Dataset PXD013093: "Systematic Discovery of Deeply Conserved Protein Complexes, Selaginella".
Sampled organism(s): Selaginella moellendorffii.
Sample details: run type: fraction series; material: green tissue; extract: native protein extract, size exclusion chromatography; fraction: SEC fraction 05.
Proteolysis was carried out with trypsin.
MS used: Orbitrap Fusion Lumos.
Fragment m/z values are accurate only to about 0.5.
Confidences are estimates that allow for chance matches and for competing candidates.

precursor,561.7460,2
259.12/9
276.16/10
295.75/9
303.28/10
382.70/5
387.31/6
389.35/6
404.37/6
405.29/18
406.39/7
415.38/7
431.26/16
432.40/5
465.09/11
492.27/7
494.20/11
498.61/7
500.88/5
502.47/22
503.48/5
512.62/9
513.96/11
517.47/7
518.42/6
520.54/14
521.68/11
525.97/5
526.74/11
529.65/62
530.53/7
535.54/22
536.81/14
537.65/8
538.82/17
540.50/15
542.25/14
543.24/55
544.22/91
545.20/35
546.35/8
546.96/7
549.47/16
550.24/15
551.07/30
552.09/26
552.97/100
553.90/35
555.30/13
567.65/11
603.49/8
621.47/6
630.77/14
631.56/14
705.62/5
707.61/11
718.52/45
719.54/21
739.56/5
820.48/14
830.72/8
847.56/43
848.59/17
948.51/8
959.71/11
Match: M(+15.99)QESEAQQR (99%)
Chemical formula: C42H71N15O19S; Monoisotopic mass: 1121.4771 Da; Precursor mass error: +0.3 ppm; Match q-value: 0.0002; Measured neutral mass: 1121.477 Da
Fragment ions: precursor-H2O^2+ (552.97) | y6 (718.52) | y7 (847.56) | y4 (502.47) | y6 M+1 (719.54) | b3 (405.29) | y7 M+1 (848.59) | y3 (431.26) | b7 (820.48) | b2 (276.16) | y2 (303.28) | b8 (948.51) | b5-H2O (603.49) | y7-H2O^2+ (415.38) | b3 M+1 (406.39) | b4 (492.27) | b3-H2O (387.31) | b5 (621.47) | y4 M+1 (503.48) | y3 M+1 (432.40)